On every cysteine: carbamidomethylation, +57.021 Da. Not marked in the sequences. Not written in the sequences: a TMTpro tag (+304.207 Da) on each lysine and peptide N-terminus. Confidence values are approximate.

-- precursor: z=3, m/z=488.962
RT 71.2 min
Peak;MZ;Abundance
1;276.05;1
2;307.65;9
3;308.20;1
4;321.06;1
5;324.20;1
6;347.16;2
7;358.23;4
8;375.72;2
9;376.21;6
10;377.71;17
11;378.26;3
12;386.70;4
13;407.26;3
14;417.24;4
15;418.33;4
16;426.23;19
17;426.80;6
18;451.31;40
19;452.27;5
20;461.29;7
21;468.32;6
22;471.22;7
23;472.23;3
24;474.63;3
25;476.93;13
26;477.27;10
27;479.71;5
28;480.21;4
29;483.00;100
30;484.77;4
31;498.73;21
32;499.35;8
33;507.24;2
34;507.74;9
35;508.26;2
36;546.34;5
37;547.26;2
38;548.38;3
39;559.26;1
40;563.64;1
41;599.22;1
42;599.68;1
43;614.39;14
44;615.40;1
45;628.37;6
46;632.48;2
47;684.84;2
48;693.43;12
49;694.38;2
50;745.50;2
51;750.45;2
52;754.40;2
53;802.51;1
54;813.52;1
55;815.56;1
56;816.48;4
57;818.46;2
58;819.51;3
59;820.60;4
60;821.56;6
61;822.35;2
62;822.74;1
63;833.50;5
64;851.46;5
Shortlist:
1. ALGFGTYK (confidence 99%)
Elemental formula: C57[13C]14H111N11[15N]4O17
Explained intensity: 68%
Backbone bonds with an ion: 6 of 7
Precursor neutral mass: 1463.864 Da
Fragment ions:
y2++ 307.65
y3++ 358.23
b5++ 375.72
b1 376.21
y4-H2O++ 377.71
y4++ 386.70
b6++ 426.23
y1 451.31
y1 isotope 452.27
a2 461.29
prec-H2O+++ 483.00
b7-H2O++ 498.73
b7++ 507.74
b3 546.34
b3 isotope 547.26
y2 614.39
y2 isotope 615.40
b4 693.43
b4 isotope 694.38
b5 750.45
b6-H2O 833.50
b6 851.46

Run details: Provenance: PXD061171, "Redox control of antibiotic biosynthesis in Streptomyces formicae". Source species: Streptomyces formicae. Sample details: material: whole-cell biomass; medium: SFM agar; time: 5 days growth. Proteins were proteolysed with trypsin. Fragmentation: CID; instrument: Orbitrap Eclipse. Fragment m/z values are accurate only to about 0.5.